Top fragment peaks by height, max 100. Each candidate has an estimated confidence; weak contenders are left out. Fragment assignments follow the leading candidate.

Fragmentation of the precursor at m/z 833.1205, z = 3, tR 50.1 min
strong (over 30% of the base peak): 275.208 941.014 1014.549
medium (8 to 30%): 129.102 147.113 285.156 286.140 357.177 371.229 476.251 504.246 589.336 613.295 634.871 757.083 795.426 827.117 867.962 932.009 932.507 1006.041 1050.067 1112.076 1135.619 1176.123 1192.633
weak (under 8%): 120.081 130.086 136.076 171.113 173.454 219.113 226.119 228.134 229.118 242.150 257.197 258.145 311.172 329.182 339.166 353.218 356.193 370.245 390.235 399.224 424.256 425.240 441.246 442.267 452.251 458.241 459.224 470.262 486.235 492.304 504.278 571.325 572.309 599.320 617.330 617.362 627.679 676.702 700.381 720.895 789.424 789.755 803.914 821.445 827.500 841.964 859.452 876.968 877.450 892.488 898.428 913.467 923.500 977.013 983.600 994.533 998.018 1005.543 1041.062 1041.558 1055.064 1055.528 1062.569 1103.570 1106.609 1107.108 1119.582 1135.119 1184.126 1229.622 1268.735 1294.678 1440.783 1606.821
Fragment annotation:
147.113  y1 +K
275.208  y2 +K
390.235  y3 +D
504.278  y4 +N
617.362  y5 +L
827.500  y7 +PI
983.600  y8 +R
492.304  y8(2+)
1268.735  y11 +GLD
634.871  y11(2+)
1440.783  y13 +GD
720.895  y13(2+)
841.964  y15(2+) +NK
892.488  y16(2+) +T
1014.549  y18(2+) +FP
1050.067  y19(2+) +A
1106.609  y20(2+) +L
1135.119  y21(2+) +G
757.083  y21(3+)
1192.633  y22(2+) +N(+0.98)
795.426  y22(3+)
229.118  b2 +IN(+0.98)
286.140  b3 +G
399.224  b4 +L
470.262  b5 +A
617.330  b6 +F
1229.622  b12
1112.076  b21(2+)
1176.123  b22(2+) +K
129.102  y1-H2O
130.086  y1-NH3
257.197  y2-H2O
932.507  y17-NH3(2+)
1005.543  y18-H2O(2+)
1006.041  y18-NH3(2+)
1041.062  y19-H2O(2+)
1041.558  y19-NH3(2+)
1184.126  y22-NH3(2+)
452.251  b5-H2O
599.320  b6-H2O
1103.570  b21-NH3(2+)
258.145  a3
371.229  a4
442.267  a5
589.336  a6
827.117  precursor-H2O(3+)
171.113  GL internal
219.113  AF internal
228.134  LN internal
242.150  GLA internal
357.177  N(+0.98)GLA internal
441.246  PTNK internal
613.295  PTNKGD internal
120.081  Imm-F
1107.108  y20(2+)+i
1135.619  y21(2+)+i
Call: IN(+0.98)GLAFPTNKGDGLDRPILNDKK [very likely]
Formula: C110H181N31O35
Calculated monoisotopic mass: 2496.3336 Da
Precursor error: +2.4 ppm
Cleavages seen: 17 of 22
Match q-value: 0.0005
From protein: Aldehyde oxidoreductase (SMUL_2101, A0AA86AMD8)
Location: 251-273
Species: Sulfurospirillum multivorans
Observed mass: 2496.340 Da
Order taken from the database: N9-K10, G11-D12, G13-D15, P17-I18

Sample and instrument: The study covers Sulfurospirillum multivorans and Sulfurospirillum cavolei NBRC 109482. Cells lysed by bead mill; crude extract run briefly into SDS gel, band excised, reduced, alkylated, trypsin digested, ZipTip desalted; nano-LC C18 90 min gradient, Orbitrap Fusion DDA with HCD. Conditions of this sample: material: cells; extract: crude extract, short SDS gel cleanup. The sample was digested using trypsin. Mass spectrometer: Orbitrap Fusion. Fragmentation method: HCD.